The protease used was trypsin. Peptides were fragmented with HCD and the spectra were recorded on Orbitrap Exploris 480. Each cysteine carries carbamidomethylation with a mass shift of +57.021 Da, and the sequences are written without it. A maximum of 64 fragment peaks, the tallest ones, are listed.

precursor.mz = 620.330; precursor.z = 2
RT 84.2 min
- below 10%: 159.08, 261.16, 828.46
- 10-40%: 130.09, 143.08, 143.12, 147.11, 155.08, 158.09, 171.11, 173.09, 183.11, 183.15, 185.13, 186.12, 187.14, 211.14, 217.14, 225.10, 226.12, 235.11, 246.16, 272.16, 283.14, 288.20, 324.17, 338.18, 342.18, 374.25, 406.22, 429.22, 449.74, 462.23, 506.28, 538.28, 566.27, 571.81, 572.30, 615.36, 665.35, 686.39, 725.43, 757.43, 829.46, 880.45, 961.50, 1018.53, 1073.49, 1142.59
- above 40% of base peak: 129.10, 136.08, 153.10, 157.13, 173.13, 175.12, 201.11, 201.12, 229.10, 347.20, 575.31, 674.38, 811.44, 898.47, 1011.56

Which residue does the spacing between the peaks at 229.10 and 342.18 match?
The gap comes to 113.08. The residue that fits is leucine or isoleucine (L/I), residue mass 113.08.

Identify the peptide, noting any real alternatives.
PMLSHVLDTAR, probability 99%

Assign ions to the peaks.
{"155.08": "int(TA-H2O)", "158.09": "y1-NH3", "173.09": "int(TA)", "173.13": "int(LS-CO)", "175.12": "y1", "183.11": "int(LS-H2O)", "201.11": "a2", "201.12": "int(LS)", "225.10": "int(SH)", "229.10": "b2", "246.16": "y2", "324.17": "b6-H2O++", "338.18": "int(LSH)", "342.18": "b3", "347.20": "y3", "406.22": "y7++", "429.22": "b4", "449.74": "y8++", "462.23": "y4", "506.28": "y9++", "538.28": "a5", "566.27": "b5", "571.81": "y10++", "575.31": "y5", "674.38": "y6", "811.44": "y7", "898.47": "y8", "1011.56": "y9", "1142.59": "y10"}